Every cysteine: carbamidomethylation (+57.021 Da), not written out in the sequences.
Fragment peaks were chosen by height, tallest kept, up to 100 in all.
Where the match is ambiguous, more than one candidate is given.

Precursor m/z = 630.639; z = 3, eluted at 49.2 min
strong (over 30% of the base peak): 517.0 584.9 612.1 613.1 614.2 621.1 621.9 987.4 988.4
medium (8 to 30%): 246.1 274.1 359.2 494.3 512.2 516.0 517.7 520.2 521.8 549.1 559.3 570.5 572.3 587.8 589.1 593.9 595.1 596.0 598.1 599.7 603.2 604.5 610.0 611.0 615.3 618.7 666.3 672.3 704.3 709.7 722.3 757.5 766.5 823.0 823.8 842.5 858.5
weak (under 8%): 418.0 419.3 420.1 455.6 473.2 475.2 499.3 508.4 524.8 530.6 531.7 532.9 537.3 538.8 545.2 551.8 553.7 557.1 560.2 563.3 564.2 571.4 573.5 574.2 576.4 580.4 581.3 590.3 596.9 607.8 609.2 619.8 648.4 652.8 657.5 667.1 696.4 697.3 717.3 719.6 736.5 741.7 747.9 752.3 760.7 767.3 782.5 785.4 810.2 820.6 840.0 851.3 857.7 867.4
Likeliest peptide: RPMPEPDSEEYSLLAR, probability 99%
Mods: none
Calculated mass: 1888.8989 Da
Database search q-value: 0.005
What each peak is: b10²⁺ = 584.9; b14²⁺ or b7 = 823.0; y5 = 559.3; b11²⁺ = 666.3; b5 = 611.0; b13²⁺ = 766.5; b12²⁺ = 709.7; y6 = 722.3; b9²⁺ = 520.2; b15²⁺ or y15-H2O²⁺ = 858.5; y3 = 359.2; y2 = 246.1; y5 M+1 = 560.2; y7 = 851.3

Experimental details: The proteins had been digested by trypsin. The data were collected using CID fragmentation. Low-resolution MS/MS; allow 0.5 m/z on fragment masses.